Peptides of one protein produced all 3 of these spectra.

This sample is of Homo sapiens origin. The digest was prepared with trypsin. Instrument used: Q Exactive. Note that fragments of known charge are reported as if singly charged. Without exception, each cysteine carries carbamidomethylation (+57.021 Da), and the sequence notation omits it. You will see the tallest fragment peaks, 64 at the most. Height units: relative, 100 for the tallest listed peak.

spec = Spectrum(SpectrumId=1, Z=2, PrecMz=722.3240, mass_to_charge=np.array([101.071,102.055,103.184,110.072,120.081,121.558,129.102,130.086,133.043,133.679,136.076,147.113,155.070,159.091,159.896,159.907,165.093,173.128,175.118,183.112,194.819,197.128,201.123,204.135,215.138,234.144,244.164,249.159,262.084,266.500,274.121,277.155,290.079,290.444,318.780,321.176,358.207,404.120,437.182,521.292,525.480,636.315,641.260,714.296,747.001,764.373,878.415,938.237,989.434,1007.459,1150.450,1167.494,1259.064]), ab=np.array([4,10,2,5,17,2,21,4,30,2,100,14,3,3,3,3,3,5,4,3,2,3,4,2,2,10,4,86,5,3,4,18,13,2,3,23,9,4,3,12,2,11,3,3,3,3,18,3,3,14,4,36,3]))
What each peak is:
147.113: y1
234.144: y2
321.176: y3
521.292: y5
636.315: y6
764.373: y7
878.415: y8
1007.459: y9
1167.494: y10
277.155: b2
437.182: b3
129.102: y1-H2O
130.086: y1-NH3
989.434: y9-H2O
1150.450: y10-NH3
249.159: a2
173.128: int(SI-CO)
183.112: int(SI-H2O)
201.123: int(SI)
262.084: int(CE-CO)
274.121: int(IC)
290.079: int(CE)
404.120: int(CEN)
101.071: imm(Q)
102.055: imm(E)
133.043: imm(C(cam))
136.076: imm(Y)
ID: YICENQDSISSK 99%

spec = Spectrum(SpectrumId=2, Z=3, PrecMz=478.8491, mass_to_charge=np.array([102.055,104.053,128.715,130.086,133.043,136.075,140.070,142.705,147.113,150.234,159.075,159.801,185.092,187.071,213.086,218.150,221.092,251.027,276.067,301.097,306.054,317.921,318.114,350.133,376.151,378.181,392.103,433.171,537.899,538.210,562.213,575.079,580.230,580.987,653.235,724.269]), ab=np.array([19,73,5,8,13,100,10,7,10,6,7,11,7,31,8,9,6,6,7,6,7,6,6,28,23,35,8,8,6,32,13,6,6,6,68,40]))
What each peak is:
147.113: y1
218.150: y2
378.181: y3
538.210: y4
653.235: y5
724.269: y6
580.230: b5
130.086: y1-NH3
318.114: y5-H2O^2
213.086: b2-H2O
376.151: b3-H2O
433.171: b4-H2O
562.213: b5-H2O
102.055: a1
159.075: int(GE-CO)
187.071: int(GE)
221.092: int(YG)
276.067: int(DC)
350.133: int(YGE)
392.103: int(CCA)
104.053: imm(M)
133.043: imm(C(cam))
136.075: imm(Y)
ID: ETYGEMADCCAK 99%

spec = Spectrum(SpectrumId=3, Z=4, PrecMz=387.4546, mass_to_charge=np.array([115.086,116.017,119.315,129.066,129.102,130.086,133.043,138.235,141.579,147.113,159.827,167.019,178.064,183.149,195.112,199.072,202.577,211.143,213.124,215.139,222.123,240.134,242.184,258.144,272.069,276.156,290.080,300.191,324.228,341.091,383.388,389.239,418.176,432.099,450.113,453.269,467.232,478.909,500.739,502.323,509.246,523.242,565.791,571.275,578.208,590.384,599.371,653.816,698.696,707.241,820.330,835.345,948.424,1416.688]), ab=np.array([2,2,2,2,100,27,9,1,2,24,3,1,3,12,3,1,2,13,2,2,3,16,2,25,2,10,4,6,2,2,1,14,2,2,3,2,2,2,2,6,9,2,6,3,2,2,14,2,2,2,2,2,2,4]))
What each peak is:
147.113: y1
276.156: y2
389.239: y3
502.323: y4
599.371: y5
300.191: y5^2
242.184: b2
820.330: b6
948.424: b7
523.242: b8^2
129.102: y1-H2O
130.086: y1-NH3
258.144: y2-H2O
1416.688: y11-NH3
571.275: b9-NH3^2
324.228: int(PLL)
418.176: int(KEC)
432.099: int(ECC-H2O)
450.113: int(ECC)
453.269: int(PLLE)
578.208: int(KECC)
133.043: imm(C(cam))
ID: LKECCEKPLLEK 99%

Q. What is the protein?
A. Albumin (ALB, P02768).

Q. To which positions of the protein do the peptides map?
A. ETYGEMADCCAK (106-117), YICENQDSISSK (287-298), LKECCEKPLLEK (299-310).

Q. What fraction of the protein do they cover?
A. Residue count: 36 covered of 609 total (6%).